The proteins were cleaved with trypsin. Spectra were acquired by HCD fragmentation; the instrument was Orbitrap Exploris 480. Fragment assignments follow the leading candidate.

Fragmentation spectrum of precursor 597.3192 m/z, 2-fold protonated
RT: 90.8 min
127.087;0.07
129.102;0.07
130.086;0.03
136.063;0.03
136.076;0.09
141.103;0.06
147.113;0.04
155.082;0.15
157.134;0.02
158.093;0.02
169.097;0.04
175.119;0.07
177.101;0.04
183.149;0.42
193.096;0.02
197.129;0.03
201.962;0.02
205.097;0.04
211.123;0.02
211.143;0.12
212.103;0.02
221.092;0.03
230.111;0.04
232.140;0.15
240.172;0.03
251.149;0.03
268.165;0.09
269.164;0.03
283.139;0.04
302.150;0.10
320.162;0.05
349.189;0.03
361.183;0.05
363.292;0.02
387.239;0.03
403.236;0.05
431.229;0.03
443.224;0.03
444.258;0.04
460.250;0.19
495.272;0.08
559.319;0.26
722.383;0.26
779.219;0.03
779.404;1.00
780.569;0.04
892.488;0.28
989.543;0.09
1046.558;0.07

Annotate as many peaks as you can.
175.119 = y1 +R, 232.140 = y2 +G, 361.183 = y3 +E, 460.250 = y4 +V, 559.319 = y5 +V, 722.383 = y6 +Y, 779.404 = y7 +G, 892.488 = y8 +L, 989.543 = y9 +P, 495.272 = y9++, 1046.558 = y10 +G, 205.097 = b2 +FG, 302.150 = b3 +P, 158.093 = y1-NH3, 443.224 = y4-NH3, 177.101 = a2, 127.087 = internal-GP-CO, 155.082 = internal-GP, 183.149 = internal-PL-CO, 193.096 = internal-GY-CO, 211.143 = internal-PL, 221.092 = internal-GY, 268.165 = internal-GPL, 320.162 = internal-GYV, 431.229 = internal-PLGY, 136.076 = Imm-Y

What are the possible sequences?
FGPLGYVVEGR (confidence 99%)